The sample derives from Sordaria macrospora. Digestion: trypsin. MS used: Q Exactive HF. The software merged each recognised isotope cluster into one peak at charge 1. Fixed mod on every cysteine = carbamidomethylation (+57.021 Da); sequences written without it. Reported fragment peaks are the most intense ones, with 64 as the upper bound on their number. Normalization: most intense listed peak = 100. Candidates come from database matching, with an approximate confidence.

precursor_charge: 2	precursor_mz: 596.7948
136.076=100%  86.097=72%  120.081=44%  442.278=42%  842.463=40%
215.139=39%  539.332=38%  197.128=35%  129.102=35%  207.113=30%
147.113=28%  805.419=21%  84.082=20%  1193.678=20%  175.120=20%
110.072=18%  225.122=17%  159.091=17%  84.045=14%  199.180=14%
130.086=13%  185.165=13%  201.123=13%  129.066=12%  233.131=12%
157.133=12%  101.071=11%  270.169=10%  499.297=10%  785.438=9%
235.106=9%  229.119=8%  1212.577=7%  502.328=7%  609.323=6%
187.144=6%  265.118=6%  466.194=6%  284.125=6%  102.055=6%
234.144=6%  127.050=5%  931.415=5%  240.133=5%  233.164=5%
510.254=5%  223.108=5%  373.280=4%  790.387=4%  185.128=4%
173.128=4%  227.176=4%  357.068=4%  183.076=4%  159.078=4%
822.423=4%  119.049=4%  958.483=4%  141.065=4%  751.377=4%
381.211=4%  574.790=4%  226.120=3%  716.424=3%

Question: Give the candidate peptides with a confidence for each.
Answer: {"AYSYVVEFSK": "90%"}

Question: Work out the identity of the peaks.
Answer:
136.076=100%[imm. Y]  86.097=72%[n/a]  120.081=44%[imm. F]  442.278=42%[n/a]  842.463=40%[n/a]
215.139=39%[n/a]  539.332=38%[n/a]  197.128=35%[n/a]  129.102=35%[y(1)-H2O]  207.113=30%[a(2)]
147.113=28%[y(1)]  805.419=21%[n/a]  84.082=20%[imm. K-NH3]  1193.678=20%[n/a]  175.120=20%[n/a]
110.072=18%[n/a]  225.122=17%[n/a]  159.091=17%[n/a]  84.045=14%[imm. E-H2O]  199.180=14%[n/a]
130.086=13%[y(1)-NH3]  185.165=13%[n/a]  201.123=13%[n/a]  129.066=12%[n/a]  233.131=12%[n/a]
157.133=12%[n/a]  101.071=11%[n/a]  270.169=10%[n/a]  499.297=10%[n/a]  785.438=9%[n/a]
235.106=9%[b(2)]  229.119=8%[n/a]  1212.577=7%[n/a]  502.328=7%[n/a]  609.323=6%[y(5)]
187.144=6%[n/a]  265.118=6%[n/a]  466.194=6%[n/a]  284.125=6%[n/a]  102.055=6%[imm. E]
234.144=6%[y(2)]  127.050=5%[n/a]  931.415=5%[n/a]  240.133=5%[n/a]  233.164=5%[n/a]
510.254=5%[y(4)]  223.108=5%[n/a]  373.280=4%[n/a]  790.387=4%[n/a]  185.128=4%[n/a]
173.128=4%[n/a]  227.176=4%[n/a]  357.068=4%[n/a]  183.076=4%[n/a]  159.078=4%[n/a]
822.423=4%[n/a]  119.049=4%[n/a]  958.483=4%[y(8)]  141.065=4%[n/a]  751.377=4%[n/a]
381.211=4%[y(3)]  574.790=4%[n/a]  226.120=3%[n/a]  716.424=3%[n/a]

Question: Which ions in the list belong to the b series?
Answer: b2.

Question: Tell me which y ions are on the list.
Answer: y1, y2, y3, y4, y5 and y8.